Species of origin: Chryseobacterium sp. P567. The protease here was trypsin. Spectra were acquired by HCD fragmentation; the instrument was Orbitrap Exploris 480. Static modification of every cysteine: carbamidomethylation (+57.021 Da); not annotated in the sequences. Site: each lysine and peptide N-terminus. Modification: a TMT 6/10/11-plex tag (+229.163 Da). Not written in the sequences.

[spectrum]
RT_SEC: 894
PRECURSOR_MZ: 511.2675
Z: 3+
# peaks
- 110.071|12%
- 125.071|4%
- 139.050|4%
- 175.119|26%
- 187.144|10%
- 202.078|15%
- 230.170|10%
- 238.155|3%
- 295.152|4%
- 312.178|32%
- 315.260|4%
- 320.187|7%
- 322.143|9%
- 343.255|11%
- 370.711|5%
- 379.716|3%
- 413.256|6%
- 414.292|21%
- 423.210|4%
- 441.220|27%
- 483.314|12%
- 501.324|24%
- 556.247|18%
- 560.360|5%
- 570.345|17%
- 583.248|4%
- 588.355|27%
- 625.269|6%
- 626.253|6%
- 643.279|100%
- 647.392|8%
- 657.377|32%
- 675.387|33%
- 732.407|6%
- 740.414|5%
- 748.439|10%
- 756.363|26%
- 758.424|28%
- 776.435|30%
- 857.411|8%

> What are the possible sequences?
IASSSTISDEHR - 99%

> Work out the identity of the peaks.
643.279 (y5) | 675.387 (b5) | 657.377 (b5-H2O) | 312.178 (y2) | 776.435 (b6) | 758.424 (b6-H2O) | 441.220 (y3) | 588.355 (b4) | 756.363 (y6) | 175.119 (y1) | 501.324 (b3) | 414.292 (b2) | 556.247 (y4) | 570.345 (b4-H2O) | 110.071 (imm H) | 483.314 (b3-H2O) | 343.255 (b1) | 748.439 (a6) | 230.170 (whole tag) | 322.143 (y5^2) | 857.411 (y7) | 647.392 (a5) | 626.253 (y5-NH3) | 625.269 (y5-H2O) | 560.360 (a4) | 295.152 (y2-NH3) | 315.260 (a1) | 423.210 (y3-H2O)

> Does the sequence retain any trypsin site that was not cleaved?
Count: 0.

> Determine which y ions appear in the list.
y1, y2, y3, y4, y5, y6 and y7.